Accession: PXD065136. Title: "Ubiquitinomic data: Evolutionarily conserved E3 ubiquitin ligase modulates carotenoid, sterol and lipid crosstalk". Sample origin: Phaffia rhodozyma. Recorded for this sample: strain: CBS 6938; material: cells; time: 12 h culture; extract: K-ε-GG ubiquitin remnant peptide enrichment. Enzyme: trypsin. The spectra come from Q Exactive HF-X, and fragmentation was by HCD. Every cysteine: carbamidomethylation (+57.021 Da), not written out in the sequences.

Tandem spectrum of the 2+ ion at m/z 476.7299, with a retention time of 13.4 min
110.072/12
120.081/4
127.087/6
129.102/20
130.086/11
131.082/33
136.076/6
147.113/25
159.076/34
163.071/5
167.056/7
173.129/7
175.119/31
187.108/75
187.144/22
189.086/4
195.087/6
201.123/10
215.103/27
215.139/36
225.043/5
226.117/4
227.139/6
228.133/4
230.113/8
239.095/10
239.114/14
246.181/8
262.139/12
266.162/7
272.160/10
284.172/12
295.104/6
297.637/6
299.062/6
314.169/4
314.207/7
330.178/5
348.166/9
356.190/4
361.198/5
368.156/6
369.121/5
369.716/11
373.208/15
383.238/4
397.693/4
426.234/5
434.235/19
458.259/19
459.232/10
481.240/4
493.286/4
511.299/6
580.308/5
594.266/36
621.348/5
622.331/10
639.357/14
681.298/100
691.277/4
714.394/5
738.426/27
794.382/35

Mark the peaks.
131.082 a2 | 159.076 b2 | 175.119 y1 | 272.160 b3 | 297.637 y5++ | 330.178 y3-NH3 | 397.693 y7++ | 434.235 y4 | 594.266 y5 | 681.298 y6 | 794.382 y7

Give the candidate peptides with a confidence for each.
1) SALSCSTAR - confident

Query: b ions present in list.
b2 and b3.

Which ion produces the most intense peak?
The peak at m/z 681.298 belongs to y6, i.e. the last 6 residues (SCSTAR), charge 1+.

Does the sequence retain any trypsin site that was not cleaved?
No.